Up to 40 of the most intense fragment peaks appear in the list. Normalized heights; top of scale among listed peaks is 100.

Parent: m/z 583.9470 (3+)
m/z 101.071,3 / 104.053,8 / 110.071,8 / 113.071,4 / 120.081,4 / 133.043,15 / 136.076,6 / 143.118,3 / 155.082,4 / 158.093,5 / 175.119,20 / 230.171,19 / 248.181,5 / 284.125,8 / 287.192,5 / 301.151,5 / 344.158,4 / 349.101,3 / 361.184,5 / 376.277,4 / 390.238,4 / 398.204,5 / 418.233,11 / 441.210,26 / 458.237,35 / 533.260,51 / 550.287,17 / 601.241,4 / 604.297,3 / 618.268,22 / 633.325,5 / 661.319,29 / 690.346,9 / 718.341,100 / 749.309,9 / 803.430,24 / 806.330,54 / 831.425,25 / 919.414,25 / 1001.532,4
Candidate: (+229.16)-GMDQGLLGMC(+57.02)PGER
Confidence in the match: very strong
Next best: none
Theoretical neutral mass: 1748.8211 Da; Bond coverage: 12 of 13; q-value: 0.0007; Protein's organism: Homo sapiens; Order not shown by the fragments: G12-E13
Labelled peaks: y1 175.119; y3 361.184; y4 458.237; y5 618.268; y6 749.309; y7 806.330; y8 919.414; b1 287.192; b2 418.233; b3 533.260; b4 661.319; b5 718.341; b6 831.425; b8 1001.532; y1-NH3 158.093; y3-NH3 344.158; y4-NH3 441.210; y5-NH3 601.241; a2 390.238; a4 633.325; a5 690.346; a6 803.430; int. PG 155.082; int. PGE 284.125; int. GMC(+57.02) 349.101; imm(Q) 101.071; imm(M) 104.053; imm(C(cam)) 133.043; whole tag 230.171

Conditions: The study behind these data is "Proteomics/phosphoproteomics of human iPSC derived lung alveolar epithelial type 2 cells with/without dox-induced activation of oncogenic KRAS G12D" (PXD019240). The sample was obtained from Homo sapiens. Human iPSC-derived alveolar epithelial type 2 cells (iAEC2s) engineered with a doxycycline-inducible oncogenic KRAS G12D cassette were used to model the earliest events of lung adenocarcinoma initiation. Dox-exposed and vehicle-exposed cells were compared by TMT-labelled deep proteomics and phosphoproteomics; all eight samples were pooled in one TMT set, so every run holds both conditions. Sample conditions: strain: iPSC line with NKX2-1 GFP and SFTPC tdTomato reporters; material: iPSC-derived alveolar epithelial type 2 cells; genotype: doxycycline-inducible KRAS G12D in AAVS1; extract: whole proteome; tmt mix: doxycycline vs vehicle. Proteins were subjected to digestion with trypsin. Run on Q Exactive HF-X. Fragment peaks have been charge-reduced to 1+ wherever their charge could be determined.